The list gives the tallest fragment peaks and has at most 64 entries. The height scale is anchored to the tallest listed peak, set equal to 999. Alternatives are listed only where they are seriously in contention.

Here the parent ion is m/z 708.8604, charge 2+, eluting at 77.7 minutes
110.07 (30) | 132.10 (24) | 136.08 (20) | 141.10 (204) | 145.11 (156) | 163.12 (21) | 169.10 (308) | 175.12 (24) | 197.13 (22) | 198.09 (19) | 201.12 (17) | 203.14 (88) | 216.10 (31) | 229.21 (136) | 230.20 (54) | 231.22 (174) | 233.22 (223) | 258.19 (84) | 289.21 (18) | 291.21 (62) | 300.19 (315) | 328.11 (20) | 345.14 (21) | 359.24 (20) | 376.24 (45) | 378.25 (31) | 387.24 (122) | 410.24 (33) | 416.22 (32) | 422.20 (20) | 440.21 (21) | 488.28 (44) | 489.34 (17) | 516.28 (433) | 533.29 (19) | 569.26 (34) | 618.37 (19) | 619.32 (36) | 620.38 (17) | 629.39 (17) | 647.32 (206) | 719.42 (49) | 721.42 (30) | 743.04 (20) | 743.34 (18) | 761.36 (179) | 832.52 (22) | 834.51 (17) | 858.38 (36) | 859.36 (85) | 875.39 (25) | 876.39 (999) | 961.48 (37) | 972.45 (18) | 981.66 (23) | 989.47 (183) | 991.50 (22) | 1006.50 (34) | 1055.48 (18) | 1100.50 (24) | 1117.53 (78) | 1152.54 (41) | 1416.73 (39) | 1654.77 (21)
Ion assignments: y1 +L 132.10, y2 +A 203.14, y3 +P 300.19, b1 +[iTRAQ4plex]-I 258.19, b2 +E 387.24, b3 +E 516.28, b4 +M 647.32, b5 +N 761.36, b6 +D 876.39, b7 +L 989.47, b8 +Q 1117.53, y4-H2O 410.24, b5-H2O 743.34, b6-H2O 858.38, b6-NH3 859.36, b7-NH3 972.45, b8-NH3 1100.50, a1 230.20, a2 359.24, a3 488.28, a4 619.32, a7 961.48, internal PA-CO 141.10, internal PA 169.10, cleaved tag 145.11
Candidate: [iTRAQ4plex]-IEEMNDLQPAL (confidence 99%)
Chemical formula: C58[13C]3H101N14[15N]O21S | Intensity explained: 72% | Cleavages seen: 10 of 10 | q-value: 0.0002 | Precursor neutral mass: 1415.706 Da | Residues the ladder does not order: none

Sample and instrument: organism=Neisseria gonorrhoeae. Sample conditions: material: cells; medium: GC agar; time: 20 h growth; extract: whole-cell lysate, tryptic peptides; itraq channels: reference strain ATCC 49226 (114) and three cephalosporin-resistant clinical isolates (115, 116, 117). Digestion protease: trypsin. The mass spectrometer was Q Exactive.